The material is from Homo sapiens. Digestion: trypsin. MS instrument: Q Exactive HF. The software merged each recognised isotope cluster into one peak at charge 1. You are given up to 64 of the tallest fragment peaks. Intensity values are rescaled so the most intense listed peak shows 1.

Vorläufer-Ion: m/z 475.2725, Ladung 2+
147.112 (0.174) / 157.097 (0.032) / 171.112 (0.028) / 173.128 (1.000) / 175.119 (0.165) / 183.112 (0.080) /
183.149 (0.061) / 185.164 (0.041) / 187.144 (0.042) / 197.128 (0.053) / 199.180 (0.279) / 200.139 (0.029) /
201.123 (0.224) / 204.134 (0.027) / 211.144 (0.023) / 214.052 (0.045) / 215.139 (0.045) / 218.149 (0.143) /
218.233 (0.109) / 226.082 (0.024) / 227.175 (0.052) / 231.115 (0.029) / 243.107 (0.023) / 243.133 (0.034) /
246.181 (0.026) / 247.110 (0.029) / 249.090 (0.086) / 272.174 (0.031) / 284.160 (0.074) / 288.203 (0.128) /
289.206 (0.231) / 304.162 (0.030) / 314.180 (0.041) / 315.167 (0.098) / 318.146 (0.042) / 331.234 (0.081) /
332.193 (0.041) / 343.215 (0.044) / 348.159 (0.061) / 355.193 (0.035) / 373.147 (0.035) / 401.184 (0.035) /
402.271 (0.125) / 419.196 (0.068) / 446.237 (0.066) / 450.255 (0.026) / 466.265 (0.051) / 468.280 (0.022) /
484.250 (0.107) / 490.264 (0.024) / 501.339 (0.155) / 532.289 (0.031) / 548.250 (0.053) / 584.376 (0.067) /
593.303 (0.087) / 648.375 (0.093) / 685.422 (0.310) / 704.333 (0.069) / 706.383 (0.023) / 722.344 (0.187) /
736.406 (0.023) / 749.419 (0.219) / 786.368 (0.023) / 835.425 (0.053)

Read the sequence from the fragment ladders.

Precursor (2+) at m/z 475.2725: neutral mass 948.530 Da.

The y ions, taken from the C-terminus, build up from water plus a proton (19.018):
y1 147.112: +128.094 = K
y2 218.149: +71.037 = A
y3 331.234: +113.085 = L/I
y4 402.271: +71.037 = A
y5 501.339: +99.068 = V
y6 648.375: +147.036 = M(+15.99)
y7 749.419: +101.044 = T
MH+ exceeds the last y ion by 200.12, corresponding to a mass that would fit L/I + S, or T + V

Partial sequence: [gap 200.12]TM[Oxidation]VALAK. Each L may be isoleucine.

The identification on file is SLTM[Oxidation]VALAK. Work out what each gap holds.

200.12: SL, 200.116 by calculation
Total: 948.531 Da calculated, 948.530 Da from the precursor.

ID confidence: 99%
Peak labels: 147.112 -> y1+, 218.149 -> y2+, 331.234 -> y3+, 402.271 -> y4+, 501.339 -> y5+, 648.375 -> y6+, 749.419 -> y7+, 201.123 -> b2+, 200.139 -> y2-H2O+, 584.376 -> y6-CH4SO+, 685.422 -> y7-CH4SO+, 183.112 -> b2-H2O+, 284.160 -> b3-H2O+, 173.128 -> a2+, 466.265 -> prec-H2O++, 171.112 -> internal-VA, 187.144 -> internal-LT-CO, 197.128 -> internal-LT-H2O, 215.139 -> internal-LT, 247.110 -> internal-M[Oxidation]V, 249.090 -> internal-TM[Oxidation], 318.146 -> internal-M[Oxidation]VA, 348.159 -> internal-TM[Oxidation]V, 419.196 -> internal-TM[Oxidation]VA